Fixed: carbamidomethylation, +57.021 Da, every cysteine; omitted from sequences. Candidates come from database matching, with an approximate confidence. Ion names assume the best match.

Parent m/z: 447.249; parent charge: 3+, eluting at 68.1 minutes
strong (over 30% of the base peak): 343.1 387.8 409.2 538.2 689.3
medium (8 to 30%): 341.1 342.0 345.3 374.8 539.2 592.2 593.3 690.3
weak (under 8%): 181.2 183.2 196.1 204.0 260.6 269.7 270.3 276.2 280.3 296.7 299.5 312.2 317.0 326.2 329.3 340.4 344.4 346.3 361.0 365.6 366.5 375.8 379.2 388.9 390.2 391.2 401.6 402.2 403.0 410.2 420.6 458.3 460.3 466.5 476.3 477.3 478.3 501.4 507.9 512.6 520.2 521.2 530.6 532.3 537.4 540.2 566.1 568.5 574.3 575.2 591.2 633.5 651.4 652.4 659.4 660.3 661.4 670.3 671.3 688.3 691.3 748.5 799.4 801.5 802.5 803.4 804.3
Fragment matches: 538.2 y4 | 409.2 y3 | 689.3 b6 | 592.2 b5 | 374.8 y6++ | 539.2 y4 isotope | 345.3 b6++ | 690.3 b6 isotope | 593.3 b5 isotope | 520.2 y4-H2O | 410.2 y3 isotope | 280.3 y2 | 651.4 y5 | 181.2 y1 | 802.5 b7 | 477.3 b4 | 326.2 y5++ | 748.5 y6 | 803.4 b7 isotope | 296.7 b5++ | 652.4 y5 isotope
Proposed peptides:
* K[Label:2H(4)]ALCDPLEEVR[Label:13C(6)]	99%
Modifications: a SILAC label on K1 and a heavy SILAC label on R11
Share of listed intensity explained: 58%
Source protein: Stalled ribosome sensor GCN1 (GCN1, Q92616)
Position in protein: 2012-2022
Taxon: Homo sapiens
Observed mass: 1338.725 Da
Residues whose order the peaks leave open: K1-C4

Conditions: Organism: Homo sapiens. The sample: strain: RPE-1; material: cell lysate; extract: GFP nanotrap immunoprecipitation; silac channels: GFP (light), GFP-SNX3 (medium), GFP-SNX12 (heavy). Proteolysis: trypsin. Fragmentation by CID; spectra measured on LTQ Orbitrap Velos. Fragment masses are of low resolution, good to about 0.5 m/z.